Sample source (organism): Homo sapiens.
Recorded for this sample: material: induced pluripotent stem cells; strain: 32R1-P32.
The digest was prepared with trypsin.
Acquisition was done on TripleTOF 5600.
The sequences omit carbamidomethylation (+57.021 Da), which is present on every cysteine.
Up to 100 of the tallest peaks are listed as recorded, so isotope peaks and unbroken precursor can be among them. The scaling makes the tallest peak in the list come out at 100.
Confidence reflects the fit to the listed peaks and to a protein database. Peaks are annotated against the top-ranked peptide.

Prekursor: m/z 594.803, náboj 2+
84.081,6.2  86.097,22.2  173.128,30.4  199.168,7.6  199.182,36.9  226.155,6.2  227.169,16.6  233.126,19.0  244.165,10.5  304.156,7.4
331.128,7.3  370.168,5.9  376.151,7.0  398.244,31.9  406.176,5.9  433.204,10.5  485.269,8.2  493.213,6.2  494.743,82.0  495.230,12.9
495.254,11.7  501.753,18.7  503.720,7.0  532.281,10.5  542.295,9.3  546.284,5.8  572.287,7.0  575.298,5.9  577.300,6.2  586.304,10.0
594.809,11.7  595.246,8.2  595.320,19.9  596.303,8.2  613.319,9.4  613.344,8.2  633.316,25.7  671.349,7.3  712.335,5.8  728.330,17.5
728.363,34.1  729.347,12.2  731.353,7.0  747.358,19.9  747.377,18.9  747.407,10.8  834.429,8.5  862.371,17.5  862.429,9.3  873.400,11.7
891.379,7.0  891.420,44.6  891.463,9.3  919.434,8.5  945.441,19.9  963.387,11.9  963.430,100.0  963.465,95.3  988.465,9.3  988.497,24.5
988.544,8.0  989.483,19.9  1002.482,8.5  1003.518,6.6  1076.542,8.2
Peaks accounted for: y2 = 244.17; y4 = 398.24; y5 = 485.27; y6 = 613.32; y7 = 728.36; y8 = 891.42; y9 = 988.47; y9++ = 494.74; b9 = 945.44; y2-H2O = 226.16; y8-H2O = 873.40; a2 = 173.13; int DQS = 331.13; int PYD = 376.15; imm. K-NH3 = 84.08; imm. L/I = 86.10
Best match: SIPYDQSPGPK 90%
PTMs: none
Molecular formula: C53H81N13O18
Calculated monoisotopic mass: 1187.5823 Da
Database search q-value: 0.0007
Organism: Homo sapiens
Neutral mass: 1187.591 Da